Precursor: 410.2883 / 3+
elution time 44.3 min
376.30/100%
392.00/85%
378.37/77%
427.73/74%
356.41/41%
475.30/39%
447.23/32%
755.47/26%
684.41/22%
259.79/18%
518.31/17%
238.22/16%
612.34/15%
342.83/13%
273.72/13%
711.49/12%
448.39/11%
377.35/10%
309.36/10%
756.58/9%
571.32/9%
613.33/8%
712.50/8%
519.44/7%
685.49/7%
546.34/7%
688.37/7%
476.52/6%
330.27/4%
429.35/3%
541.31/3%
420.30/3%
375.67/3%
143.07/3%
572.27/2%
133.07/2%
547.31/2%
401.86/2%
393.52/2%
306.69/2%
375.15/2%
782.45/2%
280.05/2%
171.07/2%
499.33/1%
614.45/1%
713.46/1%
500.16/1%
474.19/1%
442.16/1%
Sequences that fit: {"[TMT6plex]-IGVLVAAK[TMT6plex]": "secure, 99%"}
Theoretical neutral mass: 1227.8320 Da
Intensity explained: 59%
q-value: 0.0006
Protein match: Elongation factor Ts (tsf, P0A6P3)
Residues: 152-159
Species: Escherichia coli
Neutral mass: 1227.843 Da
Peak identities:
ion	m/z
y1	376.30
b6²⁺	392.00
b7²⁺	427.73
b5²⁺	356.41
y2	447.23
y3²⁺	259.79
y3	518.31
b4	612.34
b5	711.49
y2 iso1	448.39
y1 iso1	377.35
y4²⁺	309.36
y3 iso1	519.44
y2-H2O	429.35
b6	782.45
b3	499.33

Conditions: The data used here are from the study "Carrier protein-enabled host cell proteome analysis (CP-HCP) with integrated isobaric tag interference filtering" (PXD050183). The sample was sourced from Escherichia coli. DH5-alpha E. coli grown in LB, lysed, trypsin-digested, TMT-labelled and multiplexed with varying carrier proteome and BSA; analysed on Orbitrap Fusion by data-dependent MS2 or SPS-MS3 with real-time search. Sample conditions: strain: DH5-alpha; material: cell lysate digest; medium: LB broth. Proteins were subjected to digestion with trypsin. Data were collected with CID fragmentation on Orbitrap Fusion. Expect fragment mass errors of up to 0.5 m/z.